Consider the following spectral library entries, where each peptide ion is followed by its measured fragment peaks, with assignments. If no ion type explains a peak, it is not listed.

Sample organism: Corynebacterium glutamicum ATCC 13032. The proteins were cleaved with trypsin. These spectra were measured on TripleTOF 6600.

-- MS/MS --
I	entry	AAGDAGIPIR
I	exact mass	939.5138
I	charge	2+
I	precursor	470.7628
m/z (Th), relative abundance, Ion
115.087, 837, a2
143.083, 393, b2
158.092, 160, y1-NH3
175.120, 788, y1
244.094, 493, AGD internal
271.177, 218, y2-NH3
315.130, 156, b4
368.229, 925, y3-NH3
385.256, 857, y3
555.362, 587, y5
626.396, 999, y6
741.426, 143, y7
780.434, 75, y8-H2O
798.450, 675, y8
869.489, 91, y9
Estimated confidence: very high